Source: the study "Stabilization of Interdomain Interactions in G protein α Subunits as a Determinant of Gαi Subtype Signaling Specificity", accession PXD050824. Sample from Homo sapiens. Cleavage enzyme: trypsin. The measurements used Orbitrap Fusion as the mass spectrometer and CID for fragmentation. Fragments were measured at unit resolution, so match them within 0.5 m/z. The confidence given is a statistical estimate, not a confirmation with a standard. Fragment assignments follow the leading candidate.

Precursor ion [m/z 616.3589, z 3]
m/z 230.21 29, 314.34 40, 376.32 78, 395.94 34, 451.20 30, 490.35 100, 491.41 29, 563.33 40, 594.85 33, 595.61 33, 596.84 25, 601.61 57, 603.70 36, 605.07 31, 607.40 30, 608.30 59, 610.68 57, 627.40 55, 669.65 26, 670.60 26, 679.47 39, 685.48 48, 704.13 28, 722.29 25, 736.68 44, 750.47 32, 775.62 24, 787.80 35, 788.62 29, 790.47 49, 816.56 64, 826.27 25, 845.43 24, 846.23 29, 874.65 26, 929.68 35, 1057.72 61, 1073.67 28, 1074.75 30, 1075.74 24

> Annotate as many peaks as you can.
- 314.34: y3++
- 376.32: y1
- 395.94: y4++
- 490.35: y2
- 491.41: y2 M+1
- 627.40: y3
- 679.47: b9++
- 685.48: b4
- 736.68: b10++
- 790.47: y4
- 816.56: b5
- 929.68: b6
- 1057.72: b7

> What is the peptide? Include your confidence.
1. (tmt)-IITQMLQYHNK(tmt)	99%

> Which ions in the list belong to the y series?
y1, y2, y3 and y4.

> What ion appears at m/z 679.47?
What appears at m/z 679.47 is b9++, namely the first 9 residues (IITQMLQYH), charge 2+.